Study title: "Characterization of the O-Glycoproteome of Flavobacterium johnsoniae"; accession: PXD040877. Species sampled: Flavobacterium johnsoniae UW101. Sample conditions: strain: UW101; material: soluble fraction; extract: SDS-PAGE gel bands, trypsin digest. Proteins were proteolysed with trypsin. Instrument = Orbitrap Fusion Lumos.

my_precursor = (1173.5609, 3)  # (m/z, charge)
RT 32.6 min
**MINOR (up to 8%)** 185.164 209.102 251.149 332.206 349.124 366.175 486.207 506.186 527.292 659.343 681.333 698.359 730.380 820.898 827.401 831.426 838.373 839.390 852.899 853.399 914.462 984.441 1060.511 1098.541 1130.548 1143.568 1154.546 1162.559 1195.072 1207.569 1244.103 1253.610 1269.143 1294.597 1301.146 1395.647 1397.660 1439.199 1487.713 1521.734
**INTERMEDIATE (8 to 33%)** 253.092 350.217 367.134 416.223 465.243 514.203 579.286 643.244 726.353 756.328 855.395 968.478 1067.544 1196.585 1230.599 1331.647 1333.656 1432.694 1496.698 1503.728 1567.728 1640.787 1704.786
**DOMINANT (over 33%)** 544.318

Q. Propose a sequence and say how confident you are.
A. VIHDNFEIVEGLM(ox)TTVHATTSTQM(ox)TADGPSRK (0.99)

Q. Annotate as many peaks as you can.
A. a2 = 185.164, internal-HA = 209.102, internal-IH = 251.149, internal-HD = 253.092, b3-H2O = 332.206, b3 = 350.217, internal-IHD = 366.175, internal-HDN = 367.134, b4 = 465.243, internal-DNFE = 506.186, internal-HDNF = 514.203, y5-NH3 = 527.292, y5 = 544.318, b5 = 579.286, y6 = 659.343, a6 = 698.359, b6 = 726.353, y7 = 730.380, y16-CH4SO++ = 820.898, a7 = 827.401, y8 = 831.426, b7-NH3 = 838.373, y16++ = 852.899, y16++ 13C = 853.399, b7 = 855.395, y9-CH4SO = 914.462, b8 = 968.478, b9 = 1067.544, y11-CH4SO = 1143.568, b10 = 1196.585, y11 = 1207.569, y12-CH4SO = 1230.599, b11 = 1253.610, y12 = 1294.597, y13-CH4SO = 1331.647, y13 = 1395.647, y14-CH4SO = 1432.694, y14 = 1496.698, y15-CH4SO = 1503.728, y15 = 1567.728, y16-CH4SO = 1640.787, y16 = 1704.786

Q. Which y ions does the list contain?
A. y5, y6, y7, y8, y11, y12, y13, y14, y15 and y16.

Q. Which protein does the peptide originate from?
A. Glyceraldehyde-3-phosphate dehydrogenase (Fjoh_4590, A5FB24), residues 162 to 193.

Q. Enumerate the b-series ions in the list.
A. b3, b4, b5, b6, b7, b8, b9, b10 and b11.